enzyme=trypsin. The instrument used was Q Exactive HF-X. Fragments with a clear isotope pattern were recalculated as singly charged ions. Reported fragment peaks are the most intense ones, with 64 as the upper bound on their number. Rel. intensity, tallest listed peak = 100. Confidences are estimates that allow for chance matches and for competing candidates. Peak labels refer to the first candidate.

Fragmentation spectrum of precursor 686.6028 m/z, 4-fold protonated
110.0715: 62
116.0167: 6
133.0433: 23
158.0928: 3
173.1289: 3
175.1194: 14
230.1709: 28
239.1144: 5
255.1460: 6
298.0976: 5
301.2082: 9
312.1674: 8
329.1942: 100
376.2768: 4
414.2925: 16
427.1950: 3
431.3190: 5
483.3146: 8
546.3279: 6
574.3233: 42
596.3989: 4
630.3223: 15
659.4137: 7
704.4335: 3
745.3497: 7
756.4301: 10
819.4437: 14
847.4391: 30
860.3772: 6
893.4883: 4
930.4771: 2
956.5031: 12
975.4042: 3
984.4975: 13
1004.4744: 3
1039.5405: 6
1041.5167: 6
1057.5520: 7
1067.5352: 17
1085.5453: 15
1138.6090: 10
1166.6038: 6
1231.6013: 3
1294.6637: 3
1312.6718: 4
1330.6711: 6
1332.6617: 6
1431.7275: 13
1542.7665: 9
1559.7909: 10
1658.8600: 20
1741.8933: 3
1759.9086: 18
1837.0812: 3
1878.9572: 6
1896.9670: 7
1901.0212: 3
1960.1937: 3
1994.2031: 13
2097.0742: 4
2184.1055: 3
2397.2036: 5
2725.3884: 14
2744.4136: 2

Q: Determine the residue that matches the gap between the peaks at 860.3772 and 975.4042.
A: The peaks are 115.0270 apart, matching aspartate (D) with residue mass 115.0269.

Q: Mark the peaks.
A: imm(H) at 110.0715; imm(C(cam)) at 133.0433; y1-NH3 at 158.0928; y1 at 175.1194; cleaved tag at 230.1709; HT internal at 239.1144; y2-NH3 at 255.1460; C[Carbamidomethyl]H internal at 298.0976; b1 at 301.2082; y3-NH3 at 312.1674; y3 at 329.1942; b2 at 414.2925; y4-NH3 at 427.1950; a3 at 546.3279; b3 at 574.3233; y6 at 630.3223; y7 at 745.3497; a5 at 819.4437; b5 at 847.4391; y8 at 860.3772; a6 at 956.5031; y9 at 975.4042; b6 at 984.4975; b14++ at 1057.5520; b7-H2O at 1067.5352; b7 at 1085.5453; b8-H2O at 1166.6038; b9-H2O at 1294.6637; b9 at 1312.6718; y10 at 1332.6617; y11 at 1431.7275; y12-NH3 at 1542.7665; y12 at 1559.7909; y13 at 1658.8600; y14-H2O at 1741.8933; y14 at 1759.9086; y15-H2O at 1878.9572; y15 at 1896.9670; b14-NH3 at 2097.0742; b15-NH3 at 2184.1055; b17-H2O at 2397.2036

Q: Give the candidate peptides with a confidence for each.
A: [TMT6plex]-ALC[Carbamidomethyl]LC[Carbamidomethyl]HTVQVK[TMT6plex]DDDSVDGPR 0.99